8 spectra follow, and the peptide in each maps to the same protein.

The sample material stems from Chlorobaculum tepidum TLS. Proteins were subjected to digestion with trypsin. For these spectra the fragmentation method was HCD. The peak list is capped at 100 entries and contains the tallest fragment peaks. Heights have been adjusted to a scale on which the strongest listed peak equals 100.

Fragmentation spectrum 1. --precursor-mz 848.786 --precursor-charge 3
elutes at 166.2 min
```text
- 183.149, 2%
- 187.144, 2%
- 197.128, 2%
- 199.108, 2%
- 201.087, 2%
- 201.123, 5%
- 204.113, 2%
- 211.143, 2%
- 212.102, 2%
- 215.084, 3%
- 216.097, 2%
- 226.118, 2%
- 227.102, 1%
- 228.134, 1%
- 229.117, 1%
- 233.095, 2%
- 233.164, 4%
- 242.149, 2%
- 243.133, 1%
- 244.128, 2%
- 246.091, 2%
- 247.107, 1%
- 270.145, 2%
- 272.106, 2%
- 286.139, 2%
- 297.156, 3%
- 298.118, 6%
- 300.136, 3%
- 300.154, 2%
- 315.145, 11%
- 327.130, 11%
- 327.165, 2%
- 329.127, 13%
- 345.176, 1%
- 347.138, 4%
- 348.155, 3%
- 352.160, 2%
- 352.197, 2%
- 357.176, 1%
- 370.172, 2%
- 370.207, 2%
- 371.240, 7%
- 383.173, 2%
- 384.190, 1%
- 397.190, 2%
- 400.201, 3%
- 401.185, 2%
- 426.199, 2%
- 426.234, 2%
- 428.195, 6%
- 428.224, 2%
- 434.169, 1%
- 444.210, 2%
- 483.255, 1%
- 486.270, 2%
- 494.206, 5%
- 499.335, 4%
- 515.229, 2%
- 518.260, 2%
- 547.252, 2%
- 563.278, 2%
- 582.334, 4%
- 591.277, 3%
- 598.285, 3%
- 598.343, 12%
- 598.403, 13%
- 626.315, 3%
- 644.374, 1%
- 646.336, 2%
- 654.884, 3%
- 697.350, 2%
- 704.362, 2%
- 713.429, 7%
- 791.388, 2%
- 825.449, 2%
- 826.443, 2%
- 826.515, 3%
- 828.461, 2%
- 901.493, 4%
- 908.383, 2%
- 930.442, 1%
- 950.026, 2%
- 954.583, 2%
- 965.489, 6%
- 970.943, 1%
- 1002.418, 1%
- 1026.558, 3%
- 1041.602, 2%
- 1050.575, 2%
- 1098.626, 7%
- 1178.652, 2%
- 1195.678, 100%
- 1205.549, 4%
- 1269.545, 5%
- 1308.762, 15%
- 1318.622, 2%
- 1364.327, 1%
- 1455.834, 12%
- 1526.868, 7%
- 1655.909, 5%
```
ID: GGMTVSLSGVEAFLPGSQIDVKPVR
Match confidence: 99%
Ions assigned: 371.240 -> y3, 499.335 -> y4, 598.403 -> y5, 713.429 -> y6, 826.515 -> y7, 1041.602 -> y9, 1098.626 -> y10, 1195.678 -> y11, 598.343 -> y11^2+, 1308.762 -> y12, 654.884 -> y12^2+, 1455.834 -> y13, 1526.868 -> y14, 1655.909 -> y15, 828.461 -> y15^2+, 950.026 -> y18^2+, 246.091 -> b3, 347.138 -> b4, 1178.652 -> y11-17, 329.127 -> b4-18, 428.195 -> b5-18, 515.229 -> b6-18, 183.149 -> int(LP-28), 197.128 -> int(PV), 201.087 -> int(EA), 201.123 -> int(TV), 211.143 -> int(LP), 215.084 -> int(MT-18), 216.097 -> int(SQ), 226.118 -> int(SGV-18), 229.117 -> int(VE), 233.095 -> int(MT), 242.149 -> int(QI), 244.128 -> int(SGV), 286.139 -> int(GVE), 300.154 -> int(VEA), 345.176 -> int(SLSG), 348.155 -> int(EAF), 357.176 -> int(QID), 370.172 -> int(PGSQ), 444.210 -> int(SQID), 483.255 -> int(PGSQI), 598.285 -> int(PGSQID)

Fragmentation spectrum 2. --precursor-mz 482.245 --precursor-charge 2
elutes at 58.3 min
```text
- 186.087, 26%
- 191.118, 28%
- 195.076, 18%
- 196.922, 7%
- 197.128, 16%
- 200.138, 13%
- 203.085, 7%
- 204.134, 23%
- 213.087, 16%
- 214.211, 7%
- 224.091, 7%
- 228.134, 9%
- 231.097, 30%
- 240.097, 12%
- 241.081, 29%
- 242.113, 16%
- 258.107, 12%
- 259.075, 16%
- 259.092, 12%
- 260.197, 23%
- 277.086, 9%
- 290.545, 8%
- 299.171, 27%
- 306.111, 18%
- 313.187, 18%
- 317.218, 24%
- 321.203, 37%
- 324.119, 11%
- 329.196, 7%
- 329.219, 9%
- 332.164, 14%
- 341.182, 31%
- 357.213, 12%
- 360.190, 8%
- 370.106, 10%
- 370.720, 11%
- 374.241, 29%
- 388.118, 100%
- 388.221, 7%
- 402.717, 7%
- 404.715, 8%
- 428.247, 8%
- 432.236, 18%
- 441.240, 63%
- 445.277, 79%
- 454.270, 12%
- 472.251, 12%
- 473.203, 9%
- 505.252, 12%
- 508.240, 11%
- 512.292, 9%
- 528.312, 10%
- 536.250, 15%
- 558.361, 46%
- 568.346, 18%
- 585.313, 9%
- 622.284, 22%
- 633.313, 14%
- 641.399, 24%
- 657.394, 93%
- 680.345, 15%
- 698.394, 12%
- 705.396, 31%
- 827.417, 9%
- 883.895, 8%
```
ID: EEM[Oxidation]LANIK
Match confidence: 99%
Ions assigned: 260.197 -> y2, 374.241 -> y3, 445.277 -> y4, 558.361 -> y5, 705.396 -> y6, 259.092 -> b2, 357.213 -> y3-17, 428.247 -> y4-17, 641.399 -> y6-64, 241.081 -> b2-18, 388.118 -> b3-18, 231.097 -> a2, 299.171 -> int(LAN), 332.164 -> int(M[Oxidation]LA)

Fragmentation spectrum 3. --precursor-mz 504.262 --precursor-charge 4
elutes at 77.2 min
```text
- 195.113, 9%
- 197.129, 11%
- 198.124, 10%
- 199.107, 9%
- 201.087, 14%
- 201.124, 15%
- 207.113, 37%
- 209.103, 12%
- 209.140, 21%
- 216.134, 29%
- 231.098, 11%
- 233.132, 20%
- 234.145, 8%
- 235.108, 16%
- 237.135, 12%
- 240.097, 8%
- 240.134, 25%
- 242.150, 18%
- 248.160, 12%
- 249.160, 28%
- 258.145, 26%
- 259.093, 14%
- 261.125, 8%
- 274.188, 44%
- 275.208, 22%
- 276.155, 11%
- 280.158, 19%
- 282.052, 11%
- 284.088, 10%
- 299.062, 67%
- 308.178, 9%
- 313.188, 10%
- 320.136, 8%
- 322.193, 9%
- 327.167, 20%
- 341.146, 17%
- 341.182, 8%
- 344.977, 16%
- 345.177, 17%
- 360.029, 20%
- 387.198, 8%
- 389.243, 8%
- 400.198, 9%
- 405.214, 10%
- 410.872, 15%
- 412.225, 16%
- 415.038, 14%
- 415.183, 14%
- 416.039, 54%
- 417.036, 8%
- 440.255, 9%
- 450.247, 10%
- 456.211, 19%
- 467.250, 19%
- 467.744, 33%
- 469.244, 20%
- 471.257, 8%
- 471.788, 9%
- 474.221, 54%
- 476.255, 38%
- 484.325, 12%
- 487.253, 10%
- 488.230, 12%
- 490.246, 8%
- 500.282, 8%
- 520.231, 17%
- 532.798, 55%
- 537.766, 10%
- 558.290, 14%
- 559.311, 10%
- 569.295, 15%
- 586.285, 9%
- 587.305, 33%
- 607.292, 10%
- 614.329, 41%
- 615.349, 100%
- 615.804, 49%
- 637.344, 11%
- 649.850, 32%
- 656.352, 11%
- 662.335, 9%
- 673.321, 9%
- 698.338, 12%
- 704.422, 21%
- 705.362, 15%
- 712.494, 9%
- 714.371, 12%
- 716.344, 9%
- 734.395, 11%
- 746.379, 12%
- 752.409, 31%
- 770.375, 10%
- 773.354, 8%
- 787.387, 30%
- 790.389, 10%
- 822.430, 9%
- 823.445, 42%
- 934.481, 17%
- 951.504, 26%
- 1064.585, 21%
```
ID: SKEEIEAYLQAHPNEKK
Match confidence: 99%
Ions assigned: 275.208 -> y2, 615.349 -> y5, 308.178 -> y5^2+, 752.409 -> y6, 823.445 -> y7, 412.225 -> y7^2+, 951.504 -> y8, 476.255 -> y8^2+, 1064.585 -> y9, 532.798 -> y9^2+, 614.329 -> y10^2+, 649.850 -> y11^2+, 714.371 -> y12^2+, 216.134 -> b2, 345.177 -> b3, 474.221 -> b4, 587.305 -> b5, 716.344 -> b6, 787.387 -> b7, 500.282 -> y4-18, 734.395 -> y6-18, 467.250 -> y8-18^2+, 467.744 -> y8-17^2+, 705.362 -> y12-18^2+, 198.124 -> b2-18, 199.107 -> b2-17, 327.167 -> b3-18, 456.211 -> b4-18, 569.295 -> b5-18, 698.338 -> b6-18, 559.311 -> a5, 201.087 -> int(EA), 207.113 -> int(AY-28), 209.103 -> int(AH), 231.098 -> int(EE-28), 235.108 -> int(AY), 240.134 -> int(KE-18), 242.150 -> int(LQ), 258.145 -> int(KE), 259.093 -> int(EE), 313.188 -> int(LQA), 341.146 -> int(PNE), 405.214 -> int(YLQ), 450.247 -> int(LQAH), 469.244 -> int(PNEK)

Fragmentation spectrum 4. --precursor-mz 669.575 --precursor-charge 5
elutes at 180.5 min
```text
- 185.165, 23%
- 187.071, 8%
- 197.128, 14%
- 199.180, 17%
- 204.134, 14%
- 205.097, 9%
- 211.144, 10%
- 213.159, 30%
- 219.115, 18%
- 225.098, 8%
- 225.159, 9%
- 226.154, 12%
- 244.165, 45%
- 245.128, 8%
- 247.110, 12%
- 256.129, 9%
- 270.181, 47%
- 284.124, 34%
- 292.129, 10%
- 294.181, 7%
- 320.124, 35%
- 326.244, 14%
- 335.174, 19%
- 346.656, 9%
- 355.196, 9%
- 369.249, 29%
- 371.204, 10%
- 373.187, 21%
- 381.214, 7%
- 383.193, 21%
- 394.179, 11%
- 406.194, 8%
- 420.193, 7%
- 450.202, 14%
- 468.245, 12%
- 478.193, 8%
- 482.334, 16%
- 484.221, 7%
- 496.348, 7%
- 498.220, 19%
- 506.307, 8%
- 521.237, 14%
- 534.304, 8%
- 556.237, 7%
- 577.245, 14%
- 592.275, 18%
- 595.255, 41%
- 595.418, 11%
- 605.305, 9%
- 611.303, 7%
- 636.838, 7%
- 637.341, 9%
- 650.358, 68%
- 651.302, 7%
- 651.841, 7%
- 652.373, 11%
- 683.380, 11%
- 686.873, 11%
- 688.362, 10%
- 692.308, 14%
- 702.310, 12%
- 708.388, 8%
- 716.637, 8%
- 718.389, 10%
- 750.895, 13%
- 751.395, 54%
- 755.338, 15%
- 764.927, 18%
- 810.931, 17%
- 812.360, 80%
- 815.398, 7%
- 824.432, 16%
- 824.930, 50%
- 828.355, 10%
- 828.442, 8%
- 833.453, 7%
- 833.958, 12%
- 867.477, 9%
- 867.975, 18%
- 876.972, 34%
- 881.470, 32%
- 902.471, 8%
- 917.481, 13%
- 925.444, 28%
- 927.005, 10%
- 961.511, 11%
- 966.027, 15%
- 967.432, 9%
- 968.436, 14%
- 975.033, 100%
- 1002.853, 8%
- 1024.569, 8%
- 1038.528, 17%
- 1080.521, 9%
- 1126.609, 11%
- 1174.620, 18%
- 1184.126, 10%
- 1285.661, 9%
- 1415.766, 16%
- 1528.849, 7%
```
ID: GVIVILPGEVDGFVPVSHLLQGGVKDIHSSFK
Match confidence: 99%
Ions assigned: 294.181 -> y2, 381.214 -> y3, 468.245 -> y4, 605.305 -> y5, 718.389 -> y6, 961.511 -> y8, 1174.620 -> y11, 651.841 -> y12^2+, 1415.766 -> y13, 708.388 -> y13^2+, 1528.849 -> y14, 764.927 -> y14^2+, 833.453 -> y15^2+, 876.972 -> y16^2+, 975.033 -> y18^2+, 650.358 -> y18^3+, 1024.569 -> y19^2+, 683.380 -> y19^3+, 1126.609 -> y21^2+, 1184.126 -> y22^2+, 270.181 -> b3, 369.249 -> b4, 482.334 -> b5, 595.418 -> b6, 815.398 -> y7-18, 1285.661 -> y12-17, 867.975 -> y16-18^2+, 966.027 -> y18-18^2+, 284.124 -> int(PGE), 320.124 -> int(DGF), 326.244 -> int(IVI), 383.193 -> int(PGEV), 498.220 -> int(PGEVD), 534.304 -> int(PVSHL), 833.958 -> y15^2+ M+1

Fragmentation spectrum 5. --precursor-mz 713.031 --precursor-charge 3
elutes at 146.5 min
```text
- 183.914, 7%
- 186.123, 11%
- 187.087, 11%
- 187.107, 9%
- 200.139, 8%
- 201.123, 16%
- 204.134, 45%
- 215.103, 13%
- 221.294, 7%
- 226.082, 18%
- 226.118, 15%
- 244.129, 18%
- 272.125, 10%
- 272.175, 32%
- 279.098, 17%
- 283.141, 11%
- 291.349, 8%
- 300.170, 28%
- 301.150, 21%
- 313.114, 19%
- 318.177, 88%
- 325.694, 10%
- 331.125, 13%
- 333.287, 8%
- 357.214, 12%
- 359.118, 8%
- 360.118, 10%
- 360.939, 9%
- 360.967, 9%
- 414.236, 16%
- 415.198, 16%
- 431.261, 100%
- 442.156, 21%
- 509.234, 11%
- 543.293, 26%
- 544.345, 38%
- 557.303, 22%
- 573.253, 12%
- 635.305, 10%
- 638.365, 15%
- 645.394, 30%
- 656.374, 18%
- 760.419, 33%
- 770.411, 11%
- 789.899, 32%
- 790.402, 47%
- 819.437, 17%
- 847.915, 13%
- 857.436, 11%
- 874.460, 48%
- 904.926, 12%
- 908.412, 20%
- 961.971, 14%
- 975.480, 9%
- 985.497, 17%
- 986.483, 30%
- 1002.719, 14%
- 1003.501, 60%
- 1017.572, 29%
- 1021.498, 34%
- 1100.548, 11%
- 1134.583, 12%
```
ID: IWDKIYDSIENDTIINGK
Match confidence: 99%
Ions assigned: 204.134 -> y2, 318.177 -> y3, 431.261 -> y4, 544.345 -> y5, 645.394 -> y6, 760.419 -> y7, 874.460 -> y8, 1003.501 -> y9, 300.170 -> b2, 415.198 -> b3, 543.293 -> b4, 656.374 -> b5, 819.437 -> b6, 1021.498 -> b8, 1134.583 -> b9, 186.123 -> y2-18, 187.107 -> y2-17, 301.150 -> y3-17, 414.236 -> y4-17, 857.436 -> y8-17, 985.497 -> y9-18, 986.483 -> y9-17, 638.365 -> b5-18, 272.175 -> a2, 201.123 -> int(SI), 244.129 -> int(DK), 279.098 -> int(YD), 313.114 -> int(NDT-18), 331.125 -> int(NDT), 357.214 -> int(DKI), 359.118 -> int(END)

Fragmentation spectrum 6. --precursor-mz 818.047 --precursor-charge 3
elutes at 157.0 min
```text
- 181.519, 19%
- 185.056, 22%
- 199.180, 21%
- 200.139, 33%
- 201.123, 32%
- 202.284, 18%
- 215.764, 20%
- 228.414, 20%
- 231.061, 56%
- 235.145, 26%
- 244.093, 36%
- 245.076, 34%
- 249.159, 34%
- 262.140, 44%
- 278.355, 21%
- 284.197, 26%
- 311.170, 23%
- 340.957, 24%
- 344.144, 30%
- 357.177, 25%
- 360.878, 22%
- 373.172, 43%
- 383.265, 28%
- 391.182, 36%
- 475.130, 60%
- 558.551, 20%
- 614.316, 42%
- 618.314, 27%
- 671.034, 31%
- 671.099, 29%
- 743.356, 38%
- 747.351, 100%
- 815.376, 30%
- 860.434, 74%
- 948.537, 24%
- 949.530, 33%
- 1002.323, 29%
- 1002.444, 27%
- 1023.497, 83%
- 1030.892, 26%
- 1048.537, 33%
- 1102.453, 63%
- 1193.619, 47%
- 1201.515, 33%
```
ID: DDDEIKVGDDVEVYLENIEDK
Match confidence: 99%
Ions assigned: 262.140 -> y2, 391.182 -> y3, 618.314 -> y5, 747.351 -> y6, 860.434 -> y7, 1023.497 -> y8, 231.061 -> b2, 475.130 -> b4, 815.376 -> b7, 1102.453 -> b10, 1201.515 -> b11, 373.172 -> y3-18, 244.093 -> int(EN), 245.076 -> int(DE), 344.144 -> int(DVE), 357.177 -> int(LEN)

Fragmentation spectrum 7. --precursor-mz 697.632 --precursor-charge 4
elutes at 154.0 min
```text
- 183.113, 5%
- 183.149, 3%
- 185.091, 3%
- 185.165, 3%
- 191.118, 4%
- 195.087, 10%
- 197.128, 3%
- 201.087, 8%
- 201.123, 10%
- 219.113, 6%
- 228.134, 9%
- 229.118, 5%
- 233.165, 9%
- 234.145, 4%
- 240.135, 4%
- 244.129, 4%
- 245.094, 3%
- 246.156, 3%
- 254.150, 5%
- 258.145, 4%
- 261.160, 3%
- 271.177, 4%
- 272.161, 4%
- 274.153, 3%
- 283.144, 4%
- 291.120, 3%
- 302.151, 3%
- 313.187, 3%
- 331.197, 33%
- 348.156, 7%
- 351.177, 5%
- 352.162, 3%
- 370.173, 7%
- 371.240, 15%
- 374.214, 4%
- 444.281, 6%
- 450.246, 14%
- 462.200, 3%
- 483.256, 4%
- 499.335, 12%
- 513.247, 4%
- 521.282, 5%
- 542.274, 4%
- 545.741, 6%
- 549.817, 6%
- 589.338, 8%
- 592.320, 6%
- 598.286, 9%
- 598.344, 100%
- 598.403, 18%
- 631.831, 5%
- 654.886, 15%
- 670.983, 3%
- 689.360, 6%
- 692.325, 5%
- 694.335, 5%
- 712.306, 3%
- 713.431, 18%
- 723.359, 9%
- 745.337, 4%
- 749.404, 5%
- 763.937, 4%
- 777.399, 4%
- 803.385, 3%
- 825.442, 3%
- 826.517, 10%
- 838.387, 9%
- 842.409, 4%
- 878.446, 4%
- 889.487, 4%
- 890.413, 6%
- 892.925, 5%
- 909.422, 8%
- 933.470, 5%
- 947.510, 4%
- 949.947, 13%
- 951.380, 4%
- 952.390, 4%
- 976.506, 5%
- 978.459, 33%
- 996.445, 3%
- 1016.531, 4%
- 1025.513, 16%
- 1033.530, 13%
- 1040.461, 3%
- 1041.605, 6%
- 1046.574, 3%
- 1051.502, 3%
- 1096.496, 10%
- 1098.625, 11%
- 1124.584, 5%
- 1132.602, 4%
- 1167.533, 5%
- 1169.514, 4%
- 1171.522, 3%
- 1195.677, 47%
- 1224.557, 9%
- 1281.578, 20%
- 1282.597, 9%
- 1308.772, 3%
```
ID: VKGGM[Oxidation]TVSLSGVEAFLPGSQIDVKPVR
Match confidence: 99%
Ions assigned: 371.240 -> y3, 499.335 -> y4, 598.403 -> y5, 713.431 -> y6, 826.517 -> y7, 1041.605 -> y9, 1098.625 -> y10, 549.817 -> y10^2+, 1195.677 -> y11, 598.344 -> y11^2+, 1308.772 -> y12, 654.886 -> y12^2+, 763.937 -> y14^2+, 689.360 -> b7, 889.487 -> b9, 976.506 -> b10, 1033.530 -> b11, 1132.602 -> b12, 589.338 -> y11-18^2+, 240.135 -> int(LSG-18), 244.129 -> int(SGV), 258.145 -> int(LSG), 348.156 -> int(M[Oxidation]TV), 370.173 -> int(PGSQ), 483.256 -> int(PGSQI), 598.286 -> int(PGSQID)

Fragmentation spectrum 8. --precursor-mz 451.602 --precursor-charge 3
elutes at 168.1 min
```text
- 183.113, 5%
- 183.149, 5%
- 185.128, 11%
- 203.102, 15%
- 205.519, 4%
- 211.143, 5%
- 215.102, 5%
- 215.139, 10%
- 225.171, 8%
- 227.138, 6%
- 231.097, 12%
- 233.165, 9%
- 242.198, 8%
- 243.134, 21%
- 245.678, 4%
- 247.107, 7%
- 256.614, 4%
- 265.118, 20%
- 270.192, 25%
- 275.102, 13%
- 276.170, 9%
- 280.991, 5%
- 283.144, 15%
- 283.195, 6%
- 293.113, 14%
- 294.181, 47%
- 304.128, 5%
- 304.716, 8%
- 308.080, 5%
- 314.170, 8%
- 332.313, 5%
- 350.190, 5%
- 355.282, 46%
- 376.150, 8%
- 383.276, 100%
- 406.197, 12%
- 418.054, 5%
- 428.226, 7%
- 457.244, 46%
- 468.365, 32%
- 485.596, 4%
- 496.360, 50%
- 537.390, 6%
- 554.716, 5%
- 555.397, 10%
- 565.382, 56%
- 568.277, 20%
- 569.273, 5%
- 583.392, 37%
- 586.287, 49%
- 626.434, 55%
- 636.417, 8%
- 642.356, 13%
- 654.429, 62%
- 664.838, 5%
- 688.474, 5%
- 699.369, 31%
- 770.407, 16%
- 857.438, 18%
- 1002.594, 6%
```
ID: RIILSALEYFK
Match confidence: 99%
Ions assigned: 294.181 -> y2, 457.244 -> y3, 586.287 -> y4, 699.369 -> y5, 350.190 -> y5^2+, 770.407 -> y6, 857.438 -> y7, 270.192 -> b2, 383.276 -> b3, 496.360 -> b4, 583.392 -> b5, 654.429 -> b6, 276.170 -> y2-18, 568.277 -> y4-18, 565.382 -> b5-18, 283.195 -> b5-18^2+, 636.417 -> b6-18, 242.198 -> a2, 355.282 -> a3, 468.365 -> a4, 555.397 -> a5, 626.434 -> a6, 185.128 -> int(AL), 215.139 -> int(LE-28), 243.134 -> int(LE), 265.118 -> int(EY-28), 275.102 -> int(EY-18), 293.113 -> int(EY), 314.170 -> int(ALE), 406.197 -> int(LEY)

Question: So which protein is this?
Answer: 30S ribosomal protein S1 (rpsA, Q8KFN4).

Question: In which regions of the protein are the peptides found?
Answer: DDDEIKVGDDVEVYLENIEDK (49-69), IWDKIYDSIENDTIINGK (85-102), VKGGMTVSLSGVEAFLPGSQIDVKPVR (107-133), GGMTVSLSGVEAFLPGSQIDVKPVR (109-133), EEMLANIK (174-181), GVIVILPGEVDGFVPVSHLLQGGVKDIHSSFK (456-487), RIILSALEYFK (505-515), SKEEIEAYLQAHPNEKK (518-534).

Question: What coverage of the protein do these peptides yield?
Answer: covered=134; length=550 residues; coverage=24%